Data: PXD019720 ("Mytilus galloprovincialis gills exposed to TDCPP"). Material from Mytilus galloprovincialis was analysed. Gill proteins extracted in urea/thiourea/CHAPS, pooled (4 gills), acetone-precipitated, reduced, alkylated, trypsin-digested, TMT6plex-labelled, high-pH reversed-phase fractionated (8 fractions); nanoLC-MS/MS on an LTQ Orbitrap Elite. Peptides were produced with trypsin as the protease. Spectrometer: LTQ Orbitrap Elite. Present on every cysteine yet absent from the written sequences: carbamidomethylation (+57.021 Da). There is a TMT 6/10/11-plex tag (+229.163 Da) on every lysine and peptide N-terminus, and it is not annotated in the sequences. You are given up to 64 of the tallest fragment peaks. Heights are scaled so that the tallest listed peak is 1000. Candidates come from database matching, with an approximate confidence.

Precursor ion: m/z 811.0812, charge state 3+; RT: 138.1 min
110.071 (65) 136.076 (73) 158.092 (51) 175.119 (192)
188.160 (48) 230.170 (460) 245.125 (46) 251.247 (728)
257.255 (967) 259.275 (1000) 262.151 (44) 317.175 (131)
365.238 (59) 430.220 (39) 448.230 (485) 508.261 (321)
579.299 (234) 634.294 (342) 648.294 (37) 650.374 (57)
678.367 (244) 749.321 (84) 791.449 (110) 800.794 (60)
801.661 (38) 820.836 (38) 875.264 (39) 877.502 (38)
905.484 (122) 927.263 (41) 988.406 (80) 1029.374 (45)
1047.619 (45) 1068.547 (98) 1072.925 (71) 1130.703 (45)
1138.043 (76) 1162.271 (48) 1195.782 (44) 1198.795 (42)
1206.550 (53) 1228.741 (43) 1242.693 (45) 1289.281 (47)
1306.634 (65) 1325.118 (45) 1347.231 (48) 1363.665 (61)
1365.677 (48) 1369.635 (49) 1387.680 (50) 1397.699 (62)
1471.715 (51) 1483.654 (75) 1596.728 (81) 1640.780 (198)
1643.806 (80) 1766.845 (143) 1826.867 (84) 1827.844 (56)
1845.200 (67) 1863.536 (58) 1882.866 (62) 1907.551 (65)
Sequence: YDAVLNYKQEDADWSR (almost certain, 99%)
Modifications: only the fixed ones; Molecular formula: C103[13C]8H165N25[15N]2O34; Calculated monoisotopic mass: 2430.2221 Da; Matched intensity: 41%; Bond coverage: 11 of 15; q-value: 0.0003; Neutral mass: 2430.222 Da
Fragment annotation: 136.076 [imm. Y]; 158.092 [y1-NH3]; 175.119 [y1]; 230.170 [intact tag]; 245.125 [y2-NH3]; 262.151 [y2]; 365.238 [a1]; 430.220 [y3-H2O]; 448.230 [y3]; 508.261 [b2]; 579.299 [b3]; 634.294 [y5]; 650.374 [a4]; 678.367 [b4]; 749.321 [y6]; 791.449 [b5]; 877.502 [a6]; 905.484 [b6]; 988.406 [y8-H2O]; 1068.547 [b7]; 1363.665 [y9]; 1640.780 [y11]